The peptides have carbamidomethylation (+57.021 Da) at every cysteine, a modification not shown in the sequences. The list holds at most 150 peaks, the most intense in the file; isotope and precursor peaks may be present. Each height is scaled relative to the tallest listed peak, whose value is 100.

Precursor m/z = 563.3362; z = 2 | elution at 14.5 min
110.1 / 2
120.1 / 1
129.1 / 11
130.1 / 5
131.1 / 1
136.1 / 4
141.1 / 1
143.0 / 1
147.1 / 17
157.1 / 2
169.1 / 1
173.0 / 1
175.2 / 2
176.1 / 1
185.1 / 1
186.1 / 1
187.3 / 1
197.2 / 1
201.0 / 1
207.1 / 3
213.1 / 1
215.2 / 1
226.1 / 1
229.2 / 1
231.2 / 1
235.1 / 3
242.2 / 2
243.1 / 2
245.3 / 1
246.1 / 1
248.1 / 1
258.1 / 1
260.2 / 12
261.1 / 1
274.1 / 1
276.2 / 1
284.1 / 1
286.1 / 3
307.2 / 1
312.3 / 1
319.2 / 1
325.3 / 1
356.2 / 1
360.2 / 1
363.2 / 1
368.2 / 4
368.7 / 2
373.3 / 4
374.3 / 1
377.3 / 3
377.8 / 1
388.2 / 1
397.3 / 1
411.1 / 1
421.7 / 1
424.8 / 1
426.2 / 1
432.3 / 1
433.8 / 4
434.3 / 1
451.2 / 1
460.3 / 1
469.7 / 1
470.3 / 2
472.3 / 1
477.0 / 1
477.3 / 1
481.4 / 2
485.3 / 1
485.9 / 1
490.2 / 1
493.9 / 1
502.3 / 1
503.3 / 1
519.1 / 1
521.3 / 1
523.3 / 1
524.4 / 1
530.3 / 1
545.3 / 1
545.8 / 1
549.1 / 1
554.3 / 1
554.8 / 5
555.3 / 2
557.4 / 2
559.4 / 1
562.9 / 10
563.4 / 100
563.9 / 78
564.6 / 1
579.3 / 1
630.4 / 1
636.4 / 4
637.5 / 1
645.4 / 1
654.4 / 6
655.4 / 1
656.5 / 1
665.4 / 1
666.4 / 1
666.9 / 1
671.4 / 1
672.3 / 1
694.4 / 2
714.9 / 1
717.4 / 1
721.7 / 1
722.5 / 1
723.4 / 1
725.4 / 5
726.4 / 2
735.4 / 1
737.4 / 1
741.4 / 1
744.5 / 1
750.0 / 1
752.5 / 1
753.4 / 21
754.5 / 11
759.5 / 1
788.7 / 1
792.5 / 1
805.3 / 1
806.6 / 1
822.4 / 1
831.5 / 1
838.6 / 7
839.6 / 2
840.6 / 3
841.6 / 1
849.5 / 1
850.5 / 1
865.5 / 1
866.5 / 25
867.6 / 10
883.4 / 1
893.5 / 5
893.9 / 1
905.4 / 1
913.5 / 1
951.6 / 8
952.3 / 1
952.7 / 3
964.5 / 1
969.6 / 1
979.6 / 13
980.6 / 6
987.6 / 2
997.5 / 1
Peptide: REPSPSVLLK (0.99)
Modifications: none
Elemental formula: C50H88N14O15
Calculated mass: 1124.6554 Da
Error: +2.2 ppm
Intensity explained: 33%
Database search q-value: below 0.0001
Protein match: Chemotaxis protein (Nmar_0445, A9A5E2)
Measured neutral mass: 1124.658 Da
Order taken from the database: P3-S4
Peaks accounted for: 147.1 is y1, 260.2 is y2, 373.3 is y3, 472.3 is y4, 559.4 is y5, 840.6 is y8, 969.6 is y9, 286.1 is b2, 470.3 is b4, 654.4 is b6, 753.4 is b7, 377.3 is b7++, 866.5 is b8, 433.8 is b8++, 979.6 is b9, 636.4 is b6-H2O, 735.4 is b7-H2O, 849.5 is b8-NH3, 129.1 is a1, 258.1 is a2, 951.6 is y9-H2O or a9, 637.5 is b6-H2O isotope, 655.4 is b6 isotope, 754.5 is b7 isotope, 841.6 is y8 isotope, 867.6 is b8 isotope, 980.6 is b9 isotope

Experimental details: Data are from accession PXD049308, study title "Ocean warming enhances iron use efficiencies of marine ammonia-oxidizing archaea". organism=Nitrosopumilus maritimus SCM1. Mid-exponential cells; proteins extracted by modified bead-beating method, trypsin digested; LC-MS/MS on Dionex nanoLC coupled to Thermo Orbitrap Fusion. Protein digestion was performed with trypsin. The measurements were made on Orbitrap Fusion. Fragment masses are of low resolution, good to about 0.5 m/z.